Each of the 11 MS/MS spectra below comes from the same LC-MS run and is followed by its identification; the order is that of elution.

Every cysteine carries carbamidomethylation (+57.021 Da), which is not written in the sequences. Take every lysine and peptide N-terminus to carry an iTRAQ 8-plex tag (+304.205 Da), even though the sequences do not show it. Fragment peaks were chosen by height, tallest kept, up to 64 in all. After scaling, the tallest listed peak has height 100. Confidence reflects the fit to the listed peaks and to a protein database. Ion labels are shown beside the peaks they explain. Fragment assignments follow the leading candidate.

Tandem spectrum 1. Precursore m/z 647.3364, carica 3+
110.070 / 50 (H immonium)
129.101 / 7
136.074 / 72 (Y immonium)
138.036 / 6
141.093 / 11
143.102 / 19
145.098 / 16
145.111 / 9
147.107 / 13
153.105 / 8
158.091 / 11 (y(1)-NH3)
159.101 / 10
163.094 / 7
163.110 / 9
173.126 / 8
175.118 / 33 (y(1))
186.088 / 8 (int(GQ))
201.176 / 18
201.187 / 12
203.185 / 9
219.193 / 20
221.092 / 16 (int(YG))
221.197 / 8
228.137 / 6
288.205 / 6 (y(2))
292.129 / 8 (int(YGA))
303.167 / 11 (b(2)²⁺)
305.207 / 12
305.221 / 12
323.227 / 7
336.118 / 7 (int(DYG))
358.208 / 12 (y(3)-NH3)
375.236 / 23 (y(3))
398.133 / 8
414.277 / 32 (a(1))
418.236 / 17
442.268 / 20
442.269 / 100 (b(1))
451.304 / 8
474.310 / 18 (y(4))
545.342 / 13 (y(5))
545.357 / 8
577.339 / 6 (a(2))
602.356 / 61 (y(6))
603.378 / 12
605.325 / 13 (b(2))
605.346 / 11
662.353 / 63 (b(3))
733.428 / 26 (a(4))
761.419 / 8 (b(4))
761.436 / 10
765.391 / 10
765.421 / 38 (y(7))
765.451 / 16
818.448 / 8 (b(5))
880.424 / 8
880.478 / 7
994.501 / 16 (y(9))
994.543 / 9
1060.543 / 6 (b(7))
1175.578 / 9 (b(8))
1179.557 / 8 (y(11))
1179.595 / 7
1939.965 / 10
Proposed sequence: HYGVGQNDYGAVSLR (confident)
Modified residues: only the fixed ones | Chemical formula: C78[13C]7H130N25[15N]O26 | Calculated monoisotopic mass: 1938.9855 Da | Source protein: Sec16 Sec23-binding domain-containing protein (Ahy_A03g016018, A0A445E1Z9)

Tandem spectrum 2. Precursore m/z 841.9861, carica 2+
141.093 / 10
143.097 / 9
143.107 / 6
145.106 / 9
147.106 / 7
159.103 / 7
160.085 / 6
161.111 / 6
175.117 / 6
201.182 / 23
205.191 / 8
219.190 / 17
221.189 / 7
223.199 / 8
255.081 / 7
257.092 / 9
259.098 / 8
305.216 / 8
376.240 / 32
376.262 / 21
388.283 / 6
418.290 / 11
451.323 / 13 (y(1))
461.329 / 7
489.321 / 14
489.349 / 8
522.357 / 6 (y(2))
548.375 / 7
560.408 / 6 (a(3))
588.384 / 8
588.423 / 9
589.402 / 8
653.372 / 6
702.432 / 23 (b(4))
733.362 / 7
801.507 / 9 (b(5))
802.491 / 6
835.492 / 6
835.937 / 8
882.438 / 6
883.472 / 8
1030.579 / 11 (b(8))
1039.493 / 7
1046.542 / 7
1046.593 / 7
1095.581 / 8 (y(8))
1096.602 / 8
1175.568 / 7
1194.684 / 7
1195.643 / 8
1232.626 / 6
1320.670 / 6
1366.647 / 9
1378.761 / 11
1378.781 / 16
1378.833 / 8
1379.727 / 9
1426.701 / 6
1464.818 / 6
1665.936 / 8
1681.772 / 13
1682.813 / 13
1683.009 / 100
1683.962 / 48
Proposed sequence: ALVNVGGDMAK (fairly confident)
Modified residues: only the fixed ones | Chemical formula: C59[13C]14H127N19[15N]2O21S | Calculated monoisotopic mass: 1681.9646 Da

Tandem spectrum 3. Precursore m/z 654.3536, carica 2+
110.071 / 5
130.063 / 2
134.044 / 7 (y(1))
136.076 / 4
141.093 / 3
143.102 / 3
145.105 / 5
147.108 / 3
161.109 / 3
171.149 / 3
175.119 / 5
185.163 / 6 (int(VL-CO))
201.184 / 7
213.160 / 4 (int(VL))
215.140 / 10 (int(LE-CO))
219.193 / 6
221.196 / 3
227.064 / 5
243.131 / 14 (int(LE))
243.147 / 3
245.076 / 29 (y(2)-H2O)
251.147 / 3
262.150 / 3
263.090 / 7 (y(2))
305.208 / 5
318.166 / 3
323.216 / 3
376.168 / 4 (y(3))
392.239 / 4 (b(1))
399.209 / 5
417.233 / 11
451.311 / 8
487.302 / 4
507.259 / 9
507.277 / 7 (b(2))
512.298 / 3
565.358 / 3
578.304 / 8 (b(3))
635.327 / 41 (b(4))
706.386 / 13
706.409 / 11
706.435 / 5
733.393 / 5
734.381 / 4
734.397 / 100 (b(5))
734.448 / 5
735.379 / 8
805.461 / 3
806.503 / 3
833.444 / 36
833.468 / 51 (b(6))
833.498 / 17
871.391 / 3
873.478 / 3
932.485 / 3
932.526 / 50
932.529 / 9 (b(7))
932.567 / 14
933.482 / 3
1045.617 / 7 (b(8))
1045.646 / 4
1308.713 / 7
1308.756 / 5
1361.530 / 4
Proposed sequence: SDAGVVVLED (confident)
Modified residues: only the fixed ones | Chemical formula: C49[13C]7H94N13[15N]O21 | Calculated monoisotopic mass: 1306.6923 Da

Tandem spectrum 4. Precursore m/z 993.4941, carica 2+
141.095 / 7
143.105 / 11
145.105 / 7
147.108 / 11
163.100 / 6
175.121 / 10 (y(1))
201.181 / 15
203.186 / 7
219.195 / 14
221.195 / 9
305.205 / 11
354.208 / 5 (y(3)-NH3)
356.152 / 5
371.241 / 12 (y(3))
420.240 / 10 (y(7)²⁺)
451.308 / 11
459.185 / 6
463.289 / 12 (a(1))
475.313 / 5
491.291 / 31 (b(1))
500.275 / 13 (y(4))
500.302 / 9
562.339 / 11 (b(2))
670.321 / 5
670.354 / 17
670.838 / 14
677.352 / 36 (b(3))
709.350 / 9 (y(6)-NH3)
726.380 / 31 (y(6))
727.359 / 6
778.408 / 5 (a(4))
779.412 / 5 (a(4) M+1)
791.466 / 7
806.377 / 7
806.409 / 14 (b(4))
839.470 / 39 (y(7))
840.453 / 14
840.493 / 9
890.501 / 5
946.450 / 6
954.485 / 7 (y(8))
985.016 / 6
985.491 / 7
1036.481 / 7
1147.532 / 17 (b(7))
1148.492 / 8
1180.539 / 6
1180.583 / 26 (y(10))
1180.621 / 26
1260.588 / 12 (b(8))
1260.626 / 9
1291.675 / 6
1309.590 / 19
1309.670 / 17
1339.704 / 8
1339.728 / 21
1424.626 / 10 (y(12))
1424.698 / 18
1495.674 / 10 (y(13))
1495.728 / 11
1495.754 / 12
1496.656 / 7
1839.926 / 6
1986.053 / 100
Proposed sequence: WADEPEDIPEEPVR (confident)
Modified residues: only the fixed ones | Chemical formula: C81[13C]7H132N21[15N]O30 | Calculated monoisotopic mass: 1984.9685 Da | Source protein: Proton pump-interactor (Ahy_B10g106421, A0A444XAT7)

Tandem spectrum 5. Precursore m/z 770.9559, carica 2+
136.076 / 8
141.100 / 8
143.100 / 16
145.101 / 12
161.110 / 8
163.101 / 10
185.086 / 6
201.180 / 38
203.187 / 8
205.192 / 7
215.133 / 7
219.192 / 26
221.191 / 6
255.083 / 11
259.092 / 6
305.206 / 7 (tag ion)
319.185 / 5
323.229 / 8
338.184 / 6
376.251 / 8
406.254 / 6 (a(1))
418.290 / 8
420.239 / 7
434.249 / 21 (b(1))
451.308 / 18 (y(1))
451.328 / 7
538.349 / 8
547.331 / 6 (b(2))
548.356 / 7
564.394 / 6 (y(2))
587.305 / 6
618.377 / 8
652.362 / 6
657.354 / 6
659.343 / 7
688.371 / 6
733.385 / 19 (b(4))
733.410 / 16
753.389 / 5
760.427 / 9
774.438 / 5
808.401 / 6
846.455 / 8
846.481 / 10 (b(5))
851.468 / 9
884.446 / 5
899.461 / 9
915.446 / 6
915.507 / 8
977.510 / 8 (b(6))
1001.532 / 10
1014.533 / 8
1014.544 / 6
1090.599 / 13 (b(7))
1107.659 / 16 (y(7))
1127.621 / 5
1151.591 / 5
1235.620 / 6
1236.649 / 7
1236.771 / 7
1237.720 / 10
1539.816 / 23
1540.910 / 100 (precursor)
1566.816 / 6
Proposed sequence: EIADIMLK (fairly confident)
Modified residues: only the fixed ones | Chemical formula: C55[13C]14H121N15[15N]2O19S | Calculated monoisotopic mass: 1539.9156 Da

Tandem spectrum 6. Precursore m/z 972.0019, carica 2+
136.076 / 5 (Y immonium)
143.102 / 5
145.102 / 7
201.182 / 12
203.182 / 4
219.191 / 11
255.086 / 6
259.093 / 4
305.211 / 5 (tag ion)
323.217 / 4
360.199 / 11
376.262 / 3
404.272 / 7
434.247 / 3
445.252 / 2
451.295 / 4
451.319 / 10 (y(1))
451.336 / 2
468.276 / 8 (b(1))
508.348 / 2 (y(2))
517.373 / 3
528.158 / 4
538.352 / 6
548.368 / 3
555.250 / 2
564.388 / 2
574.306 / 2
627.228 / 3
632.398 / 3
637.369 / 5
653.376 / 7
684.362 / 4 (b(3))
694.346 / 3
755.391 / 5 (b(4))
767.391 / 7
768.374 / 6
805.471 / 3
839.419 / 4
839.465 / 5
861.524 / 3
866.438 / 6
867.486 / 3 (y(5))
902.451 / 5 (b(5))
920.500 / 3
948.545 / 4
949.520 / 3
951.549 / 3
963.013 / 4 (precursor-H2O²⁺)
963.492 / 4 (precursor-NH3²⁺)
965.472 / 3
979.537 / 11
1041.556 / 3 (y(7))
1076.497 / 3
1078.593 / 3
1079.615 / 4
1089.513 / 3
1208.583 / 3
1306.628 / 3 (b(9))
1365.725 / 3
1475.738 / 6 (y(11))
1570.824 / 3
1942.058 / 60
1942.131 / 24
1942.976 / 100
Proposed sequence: YSEAFSSMVEGK (fairly confident)
Modified residues: only the fixed ones | Chemical formula: C72[13C]14H135N19[15N]2O27S | Calculated monoisotopic mass: 1941.9967 Da

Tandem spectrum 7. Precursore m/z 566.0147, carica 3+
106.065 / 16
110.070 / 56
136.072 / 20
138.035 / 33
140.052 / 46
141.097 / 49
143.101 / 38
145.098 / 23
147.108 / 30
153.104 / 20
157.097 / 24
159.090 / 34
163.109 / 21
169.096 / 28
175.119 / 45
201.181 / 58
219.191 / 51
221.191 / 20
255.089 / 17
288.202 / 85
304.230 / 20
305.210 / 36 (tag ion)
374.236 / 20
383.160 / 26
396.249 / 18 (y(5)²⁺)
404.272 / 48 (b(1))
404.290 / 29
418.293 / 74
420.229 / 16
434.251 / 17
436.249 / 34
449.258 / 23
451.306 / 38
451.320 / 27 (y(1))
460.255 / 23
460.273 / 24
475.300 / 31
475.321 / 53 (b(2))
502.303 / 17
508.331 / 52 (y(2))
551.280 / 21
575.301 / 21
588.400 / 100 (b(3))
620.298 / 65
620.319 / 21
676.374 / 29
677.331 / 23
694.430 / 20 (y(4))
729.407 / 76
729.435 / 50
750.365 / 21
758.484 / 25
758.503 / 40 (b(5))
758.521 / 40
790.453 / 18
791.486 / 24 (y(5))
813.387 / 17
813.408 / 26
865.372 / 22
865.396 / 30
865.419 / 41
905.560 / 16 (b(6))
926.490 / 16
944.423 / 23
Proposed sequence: VALIGFPSVGK (fairly confident)
Modified residues: only the fixed ones | Chemical formula: C66[13C]14H134N18[15N]2O19 | Calculated monoisotopic mass: 1695.0545 Da

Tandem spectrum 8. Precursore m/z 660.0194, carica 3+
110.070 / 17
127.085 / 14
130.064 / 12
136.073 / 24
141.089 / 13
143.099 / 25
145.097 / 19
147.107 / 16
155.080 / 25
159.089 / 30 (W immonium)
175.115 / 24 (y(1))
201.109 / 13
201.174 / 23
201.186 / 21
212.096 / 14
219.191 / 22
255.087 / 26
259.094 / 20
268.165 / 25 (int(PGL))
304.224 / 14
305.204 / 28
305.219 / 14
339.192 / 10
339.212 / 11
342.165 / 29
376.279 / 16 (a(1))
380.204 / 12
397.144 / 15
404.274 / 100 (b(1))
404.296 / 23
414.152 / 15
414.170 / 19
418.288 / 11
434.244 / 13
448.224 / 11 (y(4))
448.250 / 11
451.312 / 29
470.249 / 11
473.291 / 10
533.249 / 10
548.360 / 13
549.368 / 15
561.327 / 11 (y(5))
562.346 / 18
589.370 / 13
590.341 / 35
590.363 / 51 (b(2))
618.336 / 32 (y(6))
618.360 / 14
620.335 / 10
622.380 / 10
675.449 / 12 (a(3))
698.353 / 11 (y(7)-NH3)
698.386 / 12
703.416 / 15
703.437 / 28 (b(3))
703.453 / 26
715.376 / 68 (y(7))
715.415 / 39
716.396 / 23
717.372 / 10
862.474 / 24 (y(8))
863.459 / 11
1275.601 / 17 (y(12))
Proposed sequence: VWLPNSDFPGLAMAR (fairly confident)
Modified residues: only the fixed ones | Chemical formula: C84[13C]7H140N23[15N]O23S | Calculated monoisotopic mass: 1977.0449 Da | Source protein: PPM-type phosphatase domain-containing protein (Ahy_A04g017257, A0A445DAF9)

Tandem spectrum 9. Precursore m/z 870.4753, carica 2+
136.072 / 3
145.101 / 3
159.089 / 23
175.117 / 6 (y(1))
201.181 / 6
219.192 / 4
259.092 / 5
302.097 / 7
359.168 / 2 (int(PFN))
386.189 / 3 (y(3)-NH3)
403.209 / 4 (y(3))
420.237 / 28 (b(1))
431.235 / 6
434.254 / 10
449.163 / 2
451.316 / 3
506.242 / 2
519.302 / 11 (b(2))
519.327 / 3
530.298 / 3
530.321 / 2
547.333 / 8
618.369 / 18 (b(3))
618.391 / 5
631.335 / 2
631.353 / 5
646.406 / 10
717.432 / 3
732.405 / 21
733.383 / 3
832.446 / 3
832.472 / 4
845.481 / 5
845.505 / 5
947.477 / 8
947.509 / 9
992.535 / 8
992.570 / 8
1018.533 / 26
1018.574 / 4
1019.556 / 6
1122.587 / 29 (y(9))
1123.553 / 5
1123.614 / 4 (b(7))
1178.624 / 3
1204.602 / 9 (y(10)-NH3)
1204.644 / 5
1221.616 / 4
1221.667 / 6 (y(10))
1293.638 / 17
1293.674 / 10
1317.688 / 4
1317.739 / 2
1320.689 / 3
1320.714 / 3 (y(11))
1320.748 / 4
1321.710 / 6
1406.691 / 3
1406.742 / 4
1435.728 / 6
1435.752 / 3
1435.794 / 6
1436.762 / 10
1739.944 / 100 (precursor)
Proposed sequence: DVVPFNFLTPMR (confident)
Modified residues: only the fixed ones | Chemical formula: C74[13C]7H126N19[15N]O20S | Calculated monoisotopic mass: 1738.9383 Da | Source protein: 2-hydroxyacyl-CoA lyase (Ahy_B05g074426, A0A444YYV3)

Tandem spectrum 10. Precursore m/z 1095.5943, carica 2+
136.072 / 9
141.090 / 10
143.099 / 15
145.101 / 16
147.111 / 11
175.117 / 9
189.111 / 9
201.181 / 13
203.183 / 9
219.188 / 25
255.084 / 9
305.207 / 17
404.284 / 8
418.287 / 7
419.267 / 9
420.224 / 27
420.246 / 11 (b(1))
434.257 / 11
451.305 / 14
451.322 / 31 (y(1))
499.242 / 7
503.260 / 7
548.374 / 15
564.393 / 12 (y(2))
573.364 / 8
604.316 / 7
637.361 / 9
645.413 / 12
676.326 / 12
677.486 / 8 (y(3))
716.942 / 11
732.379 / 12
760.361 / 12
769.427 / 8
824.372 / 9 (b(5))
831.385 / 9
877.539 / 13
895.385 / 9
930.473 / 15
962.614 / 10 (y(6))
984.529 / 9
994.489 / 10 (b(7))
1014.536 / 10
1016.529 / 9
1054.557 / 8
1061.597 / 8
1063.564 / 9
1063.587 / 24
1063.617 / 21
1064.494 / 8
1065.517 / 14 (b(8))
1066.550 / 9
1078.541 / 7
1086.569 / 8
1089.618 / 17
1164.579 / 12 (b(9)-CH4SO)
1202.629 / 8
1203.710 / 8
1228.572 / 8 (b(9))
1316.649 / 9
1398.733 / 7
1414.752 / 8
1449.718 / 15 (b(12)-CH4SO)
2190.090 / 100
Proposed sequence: DM(ox)EGAAVAYVADLLK (fairly confident)
Modified residues: oxidation on M2 | Chemical formula: C83[13C]14H160N22[15N]2O30S | Calculated monoisotopic mass: 2189.1863 Da

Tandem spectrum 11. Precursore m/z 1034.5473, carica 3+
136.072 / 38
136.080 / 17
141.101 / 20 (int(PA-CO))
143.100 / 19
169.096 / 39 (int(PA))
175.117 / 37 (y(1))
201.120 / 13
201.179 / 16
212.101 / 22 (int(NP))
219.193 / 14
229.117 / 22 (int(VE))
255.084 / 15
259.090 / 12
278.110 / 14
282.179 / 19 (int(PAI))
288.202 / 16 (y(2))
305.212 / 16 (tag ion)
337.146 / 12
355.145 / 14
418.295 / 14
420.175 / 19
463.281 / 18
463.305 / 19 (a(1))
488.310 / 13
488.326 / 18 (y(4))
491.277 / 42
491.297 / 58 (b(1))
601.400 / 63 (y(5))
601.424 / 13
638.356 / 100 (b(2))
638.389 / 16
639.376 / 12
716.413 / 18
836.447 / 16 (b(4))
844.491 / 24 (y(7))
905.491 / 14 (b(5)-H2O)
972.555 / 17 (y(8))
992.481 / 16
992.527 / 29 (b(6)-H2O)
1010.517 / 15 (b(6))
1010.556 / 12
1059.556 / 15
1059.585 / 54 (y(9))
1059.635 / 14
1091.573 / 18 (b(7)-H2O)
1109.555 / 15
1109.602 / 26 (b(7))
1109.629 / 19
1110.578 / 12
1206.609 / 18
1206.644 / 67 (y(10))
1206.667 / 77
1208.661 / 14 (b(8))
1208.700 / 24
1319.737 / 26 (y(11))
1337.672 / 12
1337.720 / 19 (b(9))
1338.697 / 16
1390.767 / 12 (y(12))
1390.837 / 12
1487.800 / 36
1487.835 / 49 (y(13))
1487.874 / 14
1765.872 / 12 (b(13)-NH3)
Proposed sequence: WFPTSSVVEYNPAIFSQQDLSIIR (confident)
Modified residues: only the fixed ones | Chemical formula: C137[13C]7H217N34[15N]O41 | Calculated monoisotopic mass: 3100.6176 Da

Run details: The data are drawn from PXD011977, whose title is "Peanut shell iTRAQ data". Sample source (organism): Arachis hypogaea. The sample: run type: fraction series; material: shell; extract: high-pH reversed-phase peptide fraction; itraq channels: mixed treatment conditions. The proteins had been digested by trypsin. The measurements were made on TripleTOF 5600.